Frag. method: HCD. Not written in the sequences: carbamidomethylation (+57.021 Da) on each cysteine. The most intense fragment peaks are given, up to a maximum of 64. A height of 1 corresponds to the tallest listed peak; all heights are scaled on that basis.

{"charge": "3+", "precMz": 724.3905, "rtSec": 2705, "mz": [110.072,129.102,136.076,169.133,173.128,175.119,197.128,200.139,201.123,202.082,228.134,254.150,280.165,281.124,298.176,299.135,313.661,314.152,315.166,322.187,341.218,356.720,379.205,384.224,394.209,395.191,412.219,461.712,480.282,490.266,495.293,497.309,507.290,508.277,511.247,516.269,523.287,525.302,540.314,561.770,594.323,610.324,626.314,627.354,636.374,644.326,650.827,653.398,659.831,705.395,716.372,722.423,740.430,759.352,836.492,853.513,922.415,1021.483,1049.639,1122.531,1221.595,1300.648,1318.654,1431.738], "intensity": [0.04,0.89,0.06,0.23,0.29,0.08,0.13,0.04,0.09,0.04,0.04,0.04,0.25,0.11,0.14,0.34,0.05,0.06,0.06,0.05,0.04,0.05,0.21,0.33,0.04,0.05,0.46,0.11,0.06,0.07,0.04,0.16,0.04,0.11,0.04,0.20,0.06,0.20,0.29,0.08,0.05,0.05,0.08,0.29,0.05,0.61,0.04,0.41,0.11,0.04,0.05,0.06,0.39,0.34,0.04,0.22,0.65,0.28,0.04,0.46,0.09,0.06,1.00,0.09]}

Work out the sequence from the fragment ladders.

The neutral mass calculated from the precursor m/z 724.3905 and charge 3+ is 2170.150 Da.

For the y series, read from the C-terminus and start from water plus a proton (19.018):
y1 175.119: +156.101 = R
y2 322.187: +147.068 = F
y3 379.205: +57.018 = G
y4 516.269: +137.064 = H
y5 644.326: +128.057 = Q
y6 759.352: +115.026 = D
y7 922.415: +163.063 = Y
y8 1021.483: +99.068 = V
y9 1122.531: +101.048 = T
y10 1221.595: +99.064 = V
y11 1318.654: +97.059 = P
y12 1431.738: +113.084 = L/I
What is left from the last y ion to MH+: 739.42 = residues not identified by this step

The b series goes from the N-terminus, and its starting value is a proton (1.007):
b2 201.123: +200.116 = a mass that would fit L/I + S, or T + V
b ion 740.430: +539.307 = residues not identified by this step
b ion 853.513: +113.083 = L/I
b ion 1049.639: +196.126 = a mass that would fit P + V

That gives <200.116><539.307>LPVTVYDQHGFR; these steps do not settle the rest. Leu and Ile weigh the same, so both are written L.

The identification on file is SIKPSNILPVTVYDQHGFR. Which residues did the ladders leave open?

200.116 = SI (calculated 200.116)
539.307 = KPSNI (calculated 539.307)
Calculated mass 2170.153 Da; observed 2170.150 Da.

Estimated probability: 98%
Labelled peaks: 175.119 = y1 | 322.187 = y2 | 379.205 = y3 | 516.269 = y4 | 644.326 = y5 | 759.352 = y6 | 922.415 = y7 | 461.712 = y7++ | 1021.483 = y8 | 511.247 = y8++ | 1122.531 = y9 | 561.770 = y9++ | 1221.595 = y10 | 1318.654 = y11 | 659.831 = y11++ | 1431.738 = y12 | 716.372 = y12++ | 201.123 = b2 | 740.430 = b7 | 853.513 = b8 | 1049.639 = b10 | 314.152 = y5-NH3++ | 1300.648 = y11-H2O | 650.827 = y11-H2O++ | 495.293 = b5-H2O | 610.324 = b6-NH3 | 722.423 = b7-H2O | 836.492 = b8-NH3 | 173.128 = a2 | 169.133 = internal PV-CO | 197.128 = internal PV | 200.139 = internal NI-CO | 202.082 = internal SN | 228.134 = internal NI | 280.165 = internal PVT-H2O | 281.124 = internal PSN-H2O | 298.176 = internal PVT | 299.135 = internal PSN | 315.166 = internal SNI | 341.218 = internal NIL | 412.219 = internal PSNI | 525.302 = internal PSNIL | 110.072 = immonium H | 136.076 = immonium Y